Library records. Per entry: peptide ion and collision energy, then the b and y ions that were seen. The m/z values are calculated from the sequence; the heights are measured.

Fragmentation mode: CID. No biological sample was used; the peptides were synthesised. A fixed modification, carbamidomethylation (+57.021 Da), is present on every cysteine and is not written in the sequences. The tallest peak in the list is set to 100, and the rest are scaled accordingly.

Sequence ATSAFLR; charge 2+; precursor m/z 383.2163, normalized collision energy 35
173.092 / 35 = b2
175.119 / 4 = y1
260.124 / 2 = b3
288.203 / 29 = y2
297.174 / 6 = y5^2
331.161 / 23 = b4
347.698 / 6 = y6^2
435.271 / 57 = y3
478.230 / 2 = b5
506.309 / 14 = y4
591.314 / 3 = b6
593.341 / 100 = y5
694.388 / 1 = y6

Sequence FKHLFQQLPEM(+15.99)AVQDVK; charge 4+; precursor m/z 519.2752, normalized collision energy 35
147.113 / 1 = y1
181.108 / 1 = y3^2
207.118 / 1 = b3^2
225.132 / 1 = b5^3
245.137 / 1 = y4^2
246.181 / 7 = y2
267.818 / 1 = b6^3
276.171 / 1 = b2
294.671 / 4 = y5^2
310.505 / 1 = b7^3
330.190 / 3 = y6^2
337.195 / 1 = b5^2
348.199 / 1 = b8^3
361.208 / 3 = y3
380.550 / 2 = b9^3
401.224 / 1 = b6^2
403.707 / 17 = y7^2
423.564 / 3 = b10^3
465.253 / 2 = b7^2
468.229 / 1 = y8^2
472.576 / 100 = b11^3
489.267 / 37 = y4
496.255 / 28 = b12^3
521.795 / 1 = b8^2
526.314 / 1 = b4
529.278 / 4 = b13^3
570.322 / 7 = b9^2
571.964 / 4 = b14^3
573.297 / 1 = y10^2
588.335 / 18 = y5
600.310 / 1 = y15^3
610.307 / 15 = b15^3
634.843 / 35 = b10^2
637.326 / 1 = y11^2
643.329 / 2 = b16^3
659.372 / 39 = y6
673.382 / 1 = b5
708.361 / 27 = b11^2
743.879 / 48 = b12^2
774.890 / 1 = y13^2
793.413 / 10 = b13^2
801.441 / 1 = b6
806.408 / 3 = y7
831.432 / 1 = y14^2
857.443 / 1 = b14^2
899.961 / 1 = y15^2
914.956 / 2 = b15^2
929.499 / 1 = b7
935.450 / 1 = y8
964.490 / 1 = b16^2
1032.503 / 1 = y9
1042.583 / 1 = b8

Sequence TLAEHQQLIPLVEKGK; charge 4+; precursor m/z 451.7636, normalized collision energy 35
147.113 / 1 = y1
166.618 / 1 = y3^2
187.452 / 13 = y5^3
204.134 / 1 = y2
215.139 / 7 = b2
225.146 / 1 = y6^3
231.140 / 1 = y4^2
257.497 / 1 = y7^3
276.642 / 1 = b5^2
280.674 / 1 = y5^2
286.176 / 1 = b3
295.192 / 1 = y8^3
332.229 / 1 = y3
337.216 / 1 = y6^2
375.573 / 1 = y10^3
385.742 / 8 = y7^2
415.219 / 1 = b4
418.259 / 1 = y11^3
442.284 / 2 = y8^2
461.243 / 1 = b8^2
461.272 / 1 = y4
463.945 / 1 = y12^3
498.826 / 1 = y9^2
517.785 / 1 = b9^2
530.638 / 100 = y14^3
534.307 / 1 = b14^3
552.278 / 1 = b5
553.314 / 1 = b15^3
560.340 / 2 = y5
562.856 / 1 = y10^2
566.311 / 1 = b10^2
568.333 / 5 = y15^3
622.854 / 1 = b11^2
626.885 / 1 = y11^2
672.388 / 1 = b12^2
673.424 / 1 = y6
680.336 / 1 = b6
695.414 / 1 = y12^2
759.936 / 1 = y13^2
770.477 / 8 = y7
808.395 / 1 = b7
829.467 / 1 = b15^2
883.561 / 1 = y8
921.479 / 1 = b8
996.645 / 1 = y9
1034.563 / 1 = b9
1131.616 / 1 = b10
1244.700 / 1 = b11

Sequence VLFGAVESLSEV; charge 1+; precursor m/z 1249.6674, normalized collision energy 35
417.250 / 3 = b4
587.355 / 22 = b6
663.320 / 6 = y6
716.398 / 15 = b7
803.430 / 15 = b8
890.447 / 7 = y9
916.514 / 77 = b9
1003.546 / 47 = b10
1037.515 / 8 = y10
1132.589 / 100 = b11
1150.599 / 10 = y11

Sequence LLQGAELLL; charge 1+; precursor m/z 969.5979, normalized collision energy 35
355.234 / 2 = b3
358.270 / 1 = y3
412.255 / 1 = b4
483.293 / 2 = b5
487.313 / 1 = y4
558.350 / 1 = y5
612.335 / 13 = b6
615.371 / 2 = y6
725.419 / 53 = b7
743.430 / 9 = y7
838.503 / 100 = b8
856.514 / 1 = y8

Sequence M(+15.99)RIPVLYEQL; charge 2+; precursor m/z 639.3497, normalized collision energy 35
260.160 / 16 = y2
304.144 / 6 = b2
307.178 / 1 = b5^2
363.720 / 1 = b6^2
389.203 / 26 = y3
417.228 / 29 = b3
445.252 / 19 = b7^2
509.773 / 71 = b8^2
514.281 / 1 = b4
552.266 / 35 = y4
573.802 / 90 = b9^2
613.349 / 62 = b5
665.350 / 36 = y5
726.433 / 86 = b6
764.419 / 1 = y6
861.472 / 26 = y7
889.496 / 100 = b7
974.556 / 4 = y8
1018.539 / 43 = b8
1130.657 / 1 = y9
1146.598 / 2 = b9

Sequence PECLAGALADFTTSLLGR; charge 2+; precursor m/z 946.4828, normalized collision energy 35
345.224 / 16 = y3
387.133 / 15 = b3
458.309 / 13 = y4
500.217 / 13 = b4
505.269 / 2 = y9^2
540.788 / 2 = y10^2
545.341 / 15 = y5
571.254 / 21 = b5
597.330 / 7 = y11^2
628.276 / 9 = b6
646.388 / 19 = y6
661.359 / 4 = y13^2
699.313 / 34 = b7
747.436 / 24 = y7
753.420 / 8 = y15^2
812.397 / 47 = b8
833.435 / 31 = y16^2
883.434 / 40 = b9
894.504 / 48 = y8
998.461 / 17 = b10
1009.531 / 64 = y9
1080.568 / 100 = y10
1145.530 / 16 = b11
1193.652 / 71 = y11
1246.577 / 10 = b12
1264.690 / 23 = y12
1321.711 / 68 = y13
1347.625 / 5 = b13
1392.748 / 33 = y14
1434.657 / 8 = b14
1505.832 / 10 = y15
1547.741 / 9 = b15
1660.825 / 10 = b16
1665.863 / 4 = y16
1717.847 / 6 = b17
1794.906 / 1 = y17

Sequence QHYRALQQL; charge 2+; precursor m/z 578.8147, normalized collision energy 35
260.160 / 42 = y2
266.125 / 10 = b2
293.148 / 1 = b4^2
364.724 / 1 = y6^2
385.209 / 2 = b6^2
388.219 / 32 = y3
429.188 / 12 = b3
446.256 / 5 = y7^2
449.238 / 32 = b7^2
501.303 / 11 = y4
513.267 / 100 = b8^2
514.785 / 9 = y8^2
585.289 / 1 = b4
656.326 / 4 = b5
728.441 / 20 = y6
769.410 / 14 = b6
891.505 / 33 = y7
897.469 / 32 = b7
1025.528 / 1 = b8

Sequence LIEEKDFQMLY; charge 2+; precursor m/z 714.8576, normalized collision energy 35
227.175 / 5 = b2
295.165 / 12 = y2
356.218 / 4 = b3
426.206 / 7 = y3
438.229 / 1 = b7^2
485.261 / 6 = b4
502.258 / 6 = b8^2
537.252 / 1 = y8^2
554.264 / 9 = y4
567.779 / 51 = b9^2
601.774 / 9 = y9^2
613.356 / 8 = b5
624.321 / 100 = b10^2
658.316 / 1 = y10^2
701.333 / 1 = y5
728.383 / 3 = b6
816.360 / 1 = y6
875.451 / 8 = b7
944.455 / 3 = y7
1003.509 / 24 = b8
1073.497 / 4 = y8
1134.550 / 40 = b9
1202.540 / 16 = y9
1247.634 / 7 = b10
1315.624 / 1 = y10